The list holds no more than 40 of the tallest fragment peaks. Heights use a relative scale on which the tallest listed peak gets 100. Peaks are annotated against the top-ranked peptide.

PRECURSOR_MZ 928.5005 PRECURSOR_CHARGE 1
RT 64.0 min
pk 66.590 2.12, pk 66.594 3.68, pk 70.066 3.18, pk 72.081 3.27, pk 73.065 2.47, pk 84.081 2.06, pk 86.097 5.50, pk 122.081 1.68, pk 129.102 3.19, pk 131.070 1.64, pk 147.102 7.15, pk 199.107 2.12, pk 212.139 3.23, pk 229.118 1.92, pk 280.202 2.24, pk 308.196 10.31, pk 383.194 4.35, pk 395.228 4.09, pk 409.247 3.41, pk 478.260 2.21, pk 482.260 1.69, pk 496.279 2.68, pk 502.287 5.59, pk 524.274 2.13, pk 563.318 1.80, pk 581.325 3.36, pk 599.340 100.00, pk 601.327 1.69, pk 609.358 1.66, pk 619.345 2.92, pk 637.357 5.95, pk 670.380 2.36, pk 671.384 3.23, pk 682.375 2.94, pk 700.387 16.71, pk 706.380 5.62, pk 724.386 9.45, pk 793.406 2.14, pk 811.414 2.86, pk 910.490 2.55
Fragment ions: 502.287 (y5), 599.340 (y6 +P), 700.387 (y7 +T), 229.118 (b2 +VE), 524.274 (b5 +TPP), 637.357 (b6 +L), 724.386 (b7 +S), 811.414 (b8 +S), 581.325 (y6-18), 682.375 (y7-18), 619.345 (b6-18), 706.380 (b7-18), 793.406 (b8-18), 496.279 (a5), 609.358 (a6), 910.490 (parent-18), 199.107 (int(TP)), 308.196 (int(PPL)), 395.228 (int(PPLS)), 409.247 (int(TPPL)), 482.260 (int(PPLSS)), 70.066 (imm(P)), 72.081 (imm(V)), 86.097 (imm(L/I))
ID: VETPPLSSV
Estimated confidence: very high
Mods: none
Chemical formula: C41H69N9O15
Bonds covered: 7 of 8
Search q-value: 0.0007
Protein: GTPase-activating protein and VPS9 domain-containing protein 1 (GAPVD1, Q14C86)

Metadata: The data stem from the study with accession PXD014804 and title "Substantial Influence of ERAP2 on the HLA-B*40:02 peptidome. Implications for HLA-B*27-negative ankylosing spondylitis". Species sampled: Homo sapiens. Recorded for this sample: strain: HMy2.C1R transfected with HLA-B*40:02; material: B lymphoblastoid cells; extract: HLA class I-bound peptides (W6/32 immunoaffinity, acid elution). Undigested sample; no protease applied. Mass spectrometer Q Exactive, fragmentation HCD.